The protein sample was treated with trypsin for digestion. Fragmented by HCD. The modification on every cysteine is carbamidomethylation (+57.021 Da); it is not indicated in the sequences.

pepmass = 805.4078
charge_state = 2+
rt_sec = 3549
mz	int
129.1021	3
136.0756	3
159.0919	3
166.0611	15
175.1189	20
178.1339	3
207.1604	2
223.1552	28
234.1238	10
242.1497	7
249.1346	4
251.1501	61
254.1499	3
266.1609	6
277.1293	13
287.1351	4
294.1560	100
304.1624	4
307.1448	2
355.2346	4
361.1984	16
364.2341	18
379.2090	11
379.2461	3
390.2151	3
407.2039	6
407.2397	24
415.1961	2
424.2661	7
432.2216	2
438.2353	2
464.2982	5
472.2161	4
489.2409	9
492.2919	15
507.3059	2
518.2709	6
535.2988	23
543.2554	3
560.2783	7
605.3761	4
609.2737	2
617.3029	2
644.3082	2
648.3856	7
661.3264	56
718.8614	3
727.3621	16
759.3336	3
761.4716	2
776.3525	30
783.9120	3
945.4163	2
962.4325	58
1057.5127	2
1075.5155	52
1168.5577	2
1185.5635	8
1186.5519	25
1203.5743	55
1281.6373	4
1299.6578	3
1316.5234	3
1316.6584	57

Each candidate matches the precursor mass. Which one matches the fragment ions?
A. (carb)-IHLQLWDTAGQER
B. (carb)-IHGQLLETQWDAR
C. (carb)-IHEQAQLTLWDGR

A, that is, (carb)-IHLQLWDTAGQER.

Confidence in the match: 0.99
Peaks accounted for:
mz,ion
175.1189,y1
304.1624,y2
432.2216,y3
489.2409,y4
560.2783,y5
661.3264,y6
776.3525,y7
962.4325,y8
1075.5155,y9
1203.5743,y10
1316.6584,y11
727.3621,y12(2+)
294.1560,b2
407.2397,b3
535.2988,b4
648.3856,b5
287.1351,y2-NH3
415.1961,y3-NH3
472.2161,y4-NH3
543.2554,y5-NH3
759.3336,y7-NH3
1057.5127,y9-H2O
1185.5635,y10-H2O
1186.5519,y10-NH3
518.2709,b4-NH3
129.1021,a1
266.1609,a2
379.2461,a3
507.3059,a4
223.1552,internal-HL-CO
242.1497,internal-LQ
251.1501,internal-HL
355.2346,internal-LQL
379.2090,internal-HLQ
492.2919,internal-HLQL
159.0919,imm(W)